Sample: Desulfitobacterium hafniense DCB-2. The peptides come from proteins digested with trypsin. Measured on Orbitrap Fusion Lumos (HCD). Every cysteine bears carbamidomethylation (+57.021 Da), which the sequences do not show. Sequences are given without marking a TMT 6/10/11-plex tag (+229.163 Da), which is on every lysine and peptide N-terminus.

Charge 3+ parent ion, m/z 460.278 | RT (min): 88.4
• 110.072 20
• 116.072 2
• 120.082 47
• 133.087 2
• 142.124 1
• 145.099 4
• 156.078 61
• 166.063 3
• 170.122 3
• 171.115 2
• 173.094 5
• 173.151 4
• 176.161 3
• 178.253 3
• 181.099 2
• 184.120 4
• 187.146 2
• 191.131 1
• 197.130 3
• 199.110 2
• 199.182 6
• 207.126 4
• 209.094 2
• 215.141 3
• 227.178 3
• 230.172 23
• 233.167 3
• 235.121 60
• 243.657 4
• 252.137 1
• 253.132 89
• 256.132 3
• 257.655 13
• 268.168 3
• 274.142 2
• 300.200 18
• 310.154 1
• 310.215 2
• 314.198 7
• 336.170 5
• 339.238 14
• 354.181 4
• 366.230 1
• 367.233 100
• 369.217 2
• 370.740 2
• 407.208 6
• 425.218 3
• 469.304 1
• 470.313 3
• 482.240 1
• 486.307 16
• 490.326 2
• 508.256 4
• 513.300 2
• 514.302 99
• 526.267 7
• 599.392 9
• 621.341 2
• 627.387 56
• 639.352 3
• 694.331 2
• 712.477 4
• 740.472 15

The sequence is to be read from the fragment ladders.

Precursor (3+) at m/z 460.278: neutral mass 1377.812 Da.

The y series goes from the C-terminus, and its starting value is water plus a proton (19.018):
y1 156.078: +137.060 = H
y2 253.132: +97.054 = P
y3 354.181: +101.049 = T
y4 425.218: +71.037 = A
y5 526.267: +101.049 = T
y6 639.352: +113.085 = L/I
The last y ion falls 739.47 short of MH+, which corresponds to a gap, left open

b fragments, read from the N-terminus, starting with one proton (1.007):
b1 367.233: +366.226 = H with the terminal +229.16
b2 514.302: +147.069 = F
b3 627.387: +113.085 = L/I
b4 740.472: +113.085 = L/I

HFLLLTATPH, calculated mass 1377.797 Da, is the peptide that was matched. Telling L from I takes more than these masses.

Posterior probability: 0.99
Ion assignments:
110.072  Imm-H
120.082  Imm-F
145.099  internal TA-28
156.078  y1
171.115  internal TP-28
173.094  internal TA
181.099  internal TP-18
184.120  b1^2
187.146  internal LT-28
197.130  internal LT-18
199.110  internal TP
199.182  internal LL-28
215.141  internal LT
227.178  internal LL
230.172  whole tag
235.121  y2-18
253.132  y2
256.132  internal TAT-18
257.655  b2^2
274.142  internal TAT
314.198  b3^2
336.170  y3-18
339.238  a1
354.181  y3
367.233  b1
370.740  b4^2
407.208  y4-18
425.218  y4
486.307  a2
508.256  y5-18
514.302  b2
526.267  y5
599.392  a3
621.341  y6-18
627.387  b3
639.352  y6
712.477  a4
740.472  b4